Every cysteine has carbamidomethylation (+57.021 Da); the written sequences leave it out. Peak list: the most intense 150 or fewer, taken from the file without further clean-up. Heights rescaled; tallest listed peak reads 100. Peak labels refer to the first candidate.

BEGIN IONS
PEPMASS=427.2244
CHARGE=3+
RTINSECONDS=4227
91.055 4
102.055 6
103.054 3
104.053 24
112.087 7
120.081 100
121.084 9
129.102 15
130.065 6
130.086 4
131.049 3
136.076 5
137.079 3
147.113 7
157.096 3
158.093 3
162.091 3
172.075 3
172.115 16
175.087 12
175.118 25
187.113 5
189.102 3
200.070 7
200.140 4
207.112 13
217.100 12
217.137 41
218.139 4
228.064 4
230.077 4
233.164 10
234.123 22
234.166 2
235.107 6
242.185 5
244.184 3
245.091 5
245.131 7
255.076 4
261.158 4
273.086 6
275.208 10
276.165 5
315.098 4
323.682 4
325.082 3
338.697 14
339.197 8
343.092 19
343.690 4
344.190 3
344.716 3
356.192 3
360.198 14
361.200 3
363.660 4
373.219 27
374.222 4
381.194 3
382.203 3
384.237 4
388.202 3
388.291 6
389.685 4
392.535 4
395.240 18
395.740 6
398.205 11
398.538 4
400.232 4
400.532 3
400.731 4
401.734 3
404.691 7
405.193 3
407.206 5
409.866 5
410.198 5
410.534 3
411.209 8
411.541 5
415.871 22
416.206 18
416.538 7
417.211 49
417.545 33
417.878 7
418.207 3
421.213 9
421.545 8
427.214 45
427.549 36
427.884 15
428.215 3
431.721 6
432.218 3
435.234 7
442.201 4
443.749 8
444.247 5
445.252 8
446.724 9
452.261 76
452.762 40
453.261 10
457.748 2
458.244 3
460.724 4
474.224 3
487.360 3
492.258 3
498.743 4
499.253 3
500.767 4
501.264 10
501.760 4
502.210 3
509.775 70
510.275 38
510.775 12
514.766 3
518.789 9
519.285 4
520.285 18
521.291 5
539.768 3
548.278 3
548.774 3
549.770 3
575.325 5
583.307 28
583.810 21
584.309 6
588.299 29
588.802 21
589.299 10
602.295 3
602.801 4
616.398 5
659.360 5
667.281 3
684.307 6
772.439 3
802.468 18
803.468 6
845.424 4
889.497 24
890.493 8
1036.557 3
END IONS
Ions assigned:
m/z 175.118: y1
m/z 276.165: y2
m/z 373.219: y3
m/z 187.113: y3++
m/z 520.285: y4
m/z 338.697: y5++
m/z 395.240: y6++
m/z 452.261: y7++
m/z 509.775: y8++
m/z 583.307: y9++
m/z 158.093: y1-NH3
m/z 356.192: y3-NH3
m/z 659.360: y5-NH3
m/z 772.439: y6-NH3
m/z 443.749: y7-NH3++
m/z 500.767: y8-H2O++
m/z 501.264: y8-NH3++
m/z 245.091: b2-NH3
m/z 234.123: a2
m/z 421.213: precursor-H2O+++
m/z 230.077: int. DN
m/z 384.237: int. NIR
m/z 112.087: imm. R-NH3
m/z 120.081: imm. F
m/z 121.084: imm. F isotope
m/z 339.197: y5++ isotope
m/z 374.222: y3 isotope
m/z 395.740: y6++ isotope
m/z 421.545: precursor-H2O+++ isotope
m/z 444.247: y7-NH3++ isotope
m/z 452.762: y7++ isotope
m/z 453.261: y7++ 2nd isotope
m/z 510.275: y8++ isotope
m/z 510.775: y8++ 2nd isotope
m/z 521.291: y4 isotope
m/z 583.810: y9++ isotope
m/z 584.309: y9++ 2nd isotope
Best match: NFDNIRFPTR
How sure: 99%
Calculated mass: 1278.6469 Da
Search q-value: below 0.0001
From protein: Protein-arginine kinase (mcsB, A0ABM5M3K4)
Location: 35-44
Measured neutral mass: 1278.651 Da

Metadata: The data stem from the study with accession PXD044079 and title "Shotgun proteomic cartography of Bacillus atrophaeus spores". The material is from Bacillus atrophaeus ATCC 9372. The enzyme used for digestion was trypsin. The experiment used Q Exactive HF as its mass spectrometer.